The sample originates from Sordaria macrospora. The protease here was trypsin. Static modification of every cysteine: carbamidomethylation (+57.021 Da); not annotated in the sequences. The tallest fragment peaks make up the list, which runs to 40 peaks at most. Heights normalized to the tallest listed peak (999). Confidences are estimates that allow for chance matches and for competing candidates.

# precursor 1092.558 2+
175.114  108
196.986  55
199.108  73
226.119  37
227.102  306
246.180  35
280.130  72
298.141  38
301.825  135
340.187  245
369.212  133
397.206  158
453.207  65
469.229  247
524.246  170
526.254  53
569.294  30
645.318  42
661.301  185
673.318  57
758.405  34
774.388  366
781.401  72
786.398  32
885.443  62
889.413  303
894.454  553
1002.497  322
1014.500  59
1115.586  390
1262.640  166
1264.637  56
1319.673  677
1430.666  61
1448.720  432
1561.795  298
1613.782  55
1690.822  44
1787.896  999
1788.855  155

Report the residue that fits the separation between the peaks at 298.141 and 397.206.
That is a gap of 99.065, so it matches valine (V) (residue mass 99.068).

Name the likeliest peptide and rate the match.
(pyro)-QSVVPELEGFLLDLHAYDR
Assignment confidence: very high
Could also be: none

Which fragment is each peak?
199.108 [internal-PE-CO] | 227.102 [internal-PE] | 280.130 [b3-H2O] | 298.141 [b3] | 340.187 [internal-PEL] | 369.212 [a4] | 397.206 [b4] | 453.207 [y3] | 469.229 [internal-PELE] | 524.246 [y4] | 661.301 [y5] | 673.318 [internal-PELEGF] | 774.388 [y6] | 781.401 [y13++] | 885.443 [y15-H2O++] | 889.413 [y7] | 894.454 [y15++] | 1002.497 [y8] | 1115.586 [y9] | 1262.640 [y10] | 1319.673 [y11] | 1448.720 [y12] | 1561.795 [y13] | 1690.822 [y14] | 1787.896 [y15]

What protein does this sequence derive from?
CobW/HypB/UreG nucleotide-binding domain-containing protein (SMACR_00878, A0A8S8ZRJ2), residues 229 to 247.

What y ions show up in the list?
y3, y4, y5, y6, y7, y8, y9, y10, y11, y12, y13, y14 and y15.